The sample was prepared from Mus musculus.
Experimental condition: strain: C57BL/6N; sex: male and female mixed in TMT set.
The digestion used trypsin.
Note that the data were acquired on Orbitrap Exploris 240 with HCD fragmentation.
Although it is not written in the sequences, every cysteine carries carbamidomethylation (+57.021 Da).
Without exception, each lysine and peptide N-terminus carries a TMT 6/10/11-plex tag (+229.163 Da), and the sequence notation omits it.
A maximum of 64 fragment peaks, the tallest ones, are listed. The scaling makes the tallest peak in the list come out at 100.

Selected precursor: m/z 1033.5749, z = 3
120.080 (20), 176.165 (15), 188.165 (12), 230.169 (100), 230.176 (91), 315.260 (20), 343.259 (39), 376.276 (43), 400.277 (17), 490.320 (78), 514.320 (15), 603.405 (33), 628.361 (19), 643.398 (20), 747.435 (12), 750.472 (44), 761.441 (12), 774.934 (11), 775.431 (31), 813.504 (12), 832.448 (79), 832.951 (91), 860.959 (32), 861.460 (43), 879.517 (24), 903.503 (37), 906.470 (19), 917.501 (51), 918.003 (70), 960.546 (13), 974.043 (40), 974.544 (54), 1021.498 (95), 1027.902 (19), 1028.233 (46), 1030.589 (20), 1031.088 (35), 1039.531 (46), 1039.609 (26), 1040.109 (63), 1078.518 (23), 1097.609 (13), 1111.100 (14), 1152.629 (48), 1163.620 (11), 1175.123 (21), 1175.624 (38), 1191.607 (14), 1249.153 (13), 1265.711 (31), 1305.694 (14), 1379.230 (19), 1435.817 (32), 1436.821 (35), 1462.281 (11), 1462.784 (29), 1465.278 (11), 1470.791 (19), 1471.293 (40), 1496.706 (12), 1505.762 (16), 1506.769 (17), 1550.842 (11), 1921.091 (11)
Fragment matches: intact tag (230.169); b7 (1021.498); b11(2+) 13C (832.951); b11(2+) (832.448); y2 (490.320); b13(2+) 13C (918.003); y14(2+) 13C (1040.109); b14(2+) 13C (974.544); b13(2+) (917.501); y7 (1152.629); precursor-17(3+) 13C (1028.233); y4 (750.472); b12(2+) 13C (861.460); y1 (376.276); b14(2+) (974.043); b17(2+) 13C (1175.624); y14-17(2+) (1031.088); y10 13C (1436.821); y3 (603.405); y10 (1435.817); b12(2+) (860.959); y8 (1265.711); b5 (775.431); y14(2+) (1039.609); y5 (879.517); b8 (1078.518); b17(2+) (1175.123); internal-DGLK (643.398); F immonium (120.080); a1 (315.260); b15(2+) (1030.589); b4 (628.361); precursor-17(3+) (1027.902); b6 (906.470); b2 (400.277); b3 (514.320); b9 (1191.607); a5 (747.435); b10(2+) (774.934); y11 (1550.842)
Suggested sequence: IGNNFMDGLKDGIILCEFINK [99%]
Chemical formula: C131[13C]12H231N30[15N]3O38S2 | Monoisotopic mass: 3097.6913 Da | Error: +3.7 ppm | Matched intensity: 74% | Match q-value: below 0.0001 | From protein: Calponin-1 (Cnn1, Q08091) | Residues whose order the peaks leave open: I1-G2